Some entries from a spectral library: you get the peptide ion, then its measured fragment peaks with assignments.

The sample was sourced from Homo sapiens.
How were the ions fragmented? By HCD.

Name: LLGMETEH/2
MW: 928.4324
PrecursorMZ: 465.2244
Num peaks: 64
110.072 9 immonium H
129.103 22
130.087 3
147.113 5
156.077 40 y1
158.092 2
161.075 3 internal-GM-28
169.134 4
175.119 11
189.070 4 internal-GM
197.129 43
199.181 82 a2
213.088 3
216.134 5
218.151 8
225.124 12
227.176 18 b2
249.099 4
267.110 9 y2-18
284.198 6 b3
285.120 10 y2
288.204 20
318.112 4 internal-GME
331.234 3
353.182 3
357.177 3
361.028 3
384.180 3
386.168 14 y3
387.272 3
401.151 4
406.747 3
444.319 4
456.267 18
468.211 14
477.747 2
484.325 12
485.335 2
497.201 7 y4-18
503.795 3
512.322 3
515.212 8 y4
530.191 7
548.202 5
553.295 2
559.343 7
581.294 5
600.854 6
613.364 4
641.364 16
646.257 7 y5
649.839 15
657.268 3
669.393 2
670.379 9
685.261 9 y6-18
687.405 23
703.273 100 y6
712.420 8
726.459 3
754.443 4
772.456 5
816.357 21 y7
869.517 2
Confidence: 99%